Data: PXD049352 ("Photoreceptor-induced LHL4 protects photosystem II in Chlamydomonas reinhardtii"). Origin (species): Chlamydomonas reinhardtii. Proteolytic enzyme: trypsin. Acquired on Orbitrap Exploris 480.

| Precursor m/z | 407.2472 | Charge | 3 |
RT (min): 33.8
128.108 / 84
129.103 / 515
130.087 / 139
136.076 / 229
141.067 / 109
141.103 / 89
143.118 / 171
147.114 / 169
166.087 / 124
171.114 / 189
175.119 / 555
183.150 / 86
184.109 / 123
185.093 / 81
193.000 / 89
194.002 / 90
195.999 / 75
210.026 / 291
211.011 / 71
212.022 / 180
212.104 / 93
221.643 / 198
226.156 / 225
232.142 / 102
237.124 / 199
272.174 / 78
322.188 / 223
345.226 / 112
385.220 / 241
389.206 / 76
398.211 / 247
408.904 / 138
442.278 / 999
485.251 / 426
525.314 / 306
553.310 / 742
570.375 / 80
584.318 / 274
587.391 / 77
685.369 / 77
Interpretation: DRLPAPKPLGR
Conf.: 99%
Chemical formula: C54H94N18O14
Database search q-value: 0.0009
From protein: PH domain-containing protein (CHLRE_16g653700v5, A0A2K3CT15)
Position in protein: 823-833
Organism: Chlamydomonas reinhardtii
Observed mass: 1218.720 Da
Fragment ions: {"175.119": "y1", "184.109": "b3-H2O^2+", "221.643": "y4^2+", "232.142": "y2", "345.226": "y3", "385.220": "b3", "442.278": "y4", "525.314": "a5", "553.310": "b5", "570.375": "y5"}